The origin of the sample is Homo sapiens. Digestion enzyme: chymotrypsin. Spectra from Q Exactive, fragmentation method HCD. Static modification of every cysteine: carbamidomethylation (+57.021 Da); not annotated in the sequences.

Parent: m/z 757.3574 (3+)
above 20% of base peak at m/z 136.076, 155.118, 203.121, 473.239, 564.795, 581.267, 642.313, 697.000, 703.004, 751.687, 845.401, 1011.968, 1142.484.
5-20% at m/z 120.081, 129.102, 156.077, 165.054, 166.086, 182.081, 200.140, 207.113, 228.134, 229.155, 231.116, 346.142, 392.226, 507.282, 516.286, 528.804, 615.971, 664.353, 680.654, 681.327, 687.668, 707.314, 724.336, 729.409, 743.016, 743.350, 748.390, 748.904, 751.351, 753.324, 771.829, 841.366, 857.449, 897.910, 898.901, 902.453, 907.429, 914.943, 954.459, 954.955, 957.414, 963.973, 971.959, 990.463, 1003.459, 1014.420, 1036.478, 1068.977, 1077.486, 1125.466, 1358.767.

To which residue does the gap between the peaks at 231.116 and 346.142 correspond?
Gap: 115.026 | Match: aspartate (D) | Residue mass: 115.027

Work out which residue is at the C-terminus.
Residue: tyrosine (Y).

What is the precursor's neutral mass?
Using (m/z − 1.00728) × 3, the mass is 2269.050 Da.

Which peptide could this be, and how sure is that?
VMDILRERDQGGFGDRNEY
Match confidence: 99%

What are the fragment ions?
120.081 immonium F; 136.076 immonium Y; 182.081 y1; 203.121 a2; 231.116 b2; 346.142 b3; 473.239 int(MDIL); 507.282 b8^2+; 564.795 b9^2+; 581.267 y4; 642.313 y16^3+; 680.654 y17^3+; 707.314 y12^2+; 724.336 y18^3+; 751.351 precursor-H2O^3+; 751.687 precursor-NH3^3+; 753.324 y6; 771.829 y13^2+; 841.366 y14-NH3^2+; 845.401 b15^2+; 857.449 b7; 897.910 y15-NH3^2+; 914.943 b16-NH3^2+; 954.459 y16-NH3^2+; 954.955 y16-NH3^2+ isotope; 957.414 y8; 971.959 b17-NH3^2+; 1011.968 y17-NH3^2+; 1014.420 y9; 1036.478 b18-NH3^2+; 1077.486 y18-NH3^2+; 1125.466 y10-NH3; 1142.484 y10